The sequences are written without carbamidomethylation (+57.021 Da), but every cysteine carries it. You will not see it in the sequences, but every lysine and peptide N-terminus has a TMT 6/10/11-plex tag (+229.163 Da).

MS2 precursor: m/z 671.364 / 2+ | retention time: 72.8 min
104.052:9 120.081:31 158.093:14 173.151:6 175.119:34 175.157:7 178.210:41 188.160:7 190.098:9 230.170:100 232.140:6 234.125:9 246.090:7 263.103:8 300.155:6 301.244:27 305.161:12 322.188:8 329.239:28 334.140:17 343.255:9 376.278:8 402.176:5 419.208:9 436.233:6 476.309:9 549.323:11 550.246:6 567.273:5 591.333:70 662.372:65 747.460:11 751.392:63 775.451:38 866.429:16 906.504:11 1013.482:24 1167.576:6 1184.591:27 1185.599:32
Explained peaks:
- y1, 175.119
- y2, 322.188
- y3, 436.233
- y4, 567.273
- y6, 751.392
- y7, 866.429
- y8, 1013.482
- b1, 329.239
- b2, 476.309
- b3, 591.333
- b4, 662.372
- b5, 775.451
- b6, 906.504
- y1-NH3, 158.093
- y2-NH3, 305.161
- y3-NH3, 419.208
- y4-NH3, 550.246
- a1, 301.244
- a5, 747.460
- internal-MN, 246.090
- internal-FD, 263.103
- internal-DAI, 300.155
- internal-FDA, 334.140
- imm. M, 104.052
- imm. F, 120.081
- intact tag, 230.170
Rank 1: VFDAIMNFR
Reliability: 0.99
PTMs: only the fixed ones; Chemical formula: C59[13C]4H97N14[15N]O15S; Theoretical neutral mass: 1340.7114 Da; Bonds covered: 8 of 8; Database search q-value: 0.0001; From protein: Elongation factor 2 (Eef2, P58252); Taxon: Mus musculus; Measured neutral mass: 1340.713 Da

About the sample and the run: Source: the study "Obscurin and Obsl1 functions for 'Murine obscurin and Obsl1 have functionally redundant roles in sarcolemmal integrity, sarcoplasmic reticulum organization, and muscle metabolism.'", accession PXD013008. The origin of the sample is Mus musculus. Experimental condition: run type: fraction series; material: soleus muscle. The protein sample was treated with trypsin for digestion. Acquisition: HCD on LTQ Orbitrap Elite.